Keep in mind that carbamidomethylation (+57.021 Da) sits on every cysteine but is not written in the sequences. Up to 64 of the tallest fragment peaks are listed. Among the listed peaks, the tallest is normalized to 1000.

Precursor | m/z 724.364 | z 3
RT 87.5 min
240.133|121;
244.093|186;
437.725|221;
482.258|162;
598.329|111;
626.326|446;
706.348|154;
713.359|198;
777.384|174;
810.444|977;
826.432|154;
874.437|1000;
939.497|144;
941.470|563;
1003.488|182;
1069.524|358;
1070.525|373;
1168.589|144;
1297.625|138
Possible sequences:
1. SDRGPISIDQVEPAAAIM(+15.99)ER: probable, 90%
Molecular formula: C90H151N27O33S; Calculated mass: 2170.0688 Da; Cleavages seen: 9 of 19; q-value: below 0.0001; Measured neutral mass: 2170.070 Da; Order not shown by the fragments: S1-I6, A15-R20
Assignments: 706.348 (y6), 777.384 (y7), 874.437 (y8), 437.725 (y8(2+)), 1003.488 (y9), 626.326 (b6), 713.359 (b7), 826.432 (b8), 941.470 (b9), 1069.524 (b10), 1168.589 (b11), 1297.625 (b12), 810.444 (y8-CH4SO), 598.329 (a6), 240.133 (int(PAA)), 244.093 (int(DQ)), 1070.525 (b10 iso1)

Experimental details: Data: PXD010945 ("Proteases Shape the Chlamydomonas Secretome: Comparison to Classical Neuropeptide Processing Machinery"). Species of origin: Chlamydomonas reinhardtii. Experimental condition: material: soluble secretome of mating gametes; extract: SDS-PAGE gel slice, tryptic digest. Protease: trypsin. Instrument: Orbitrap Fusion.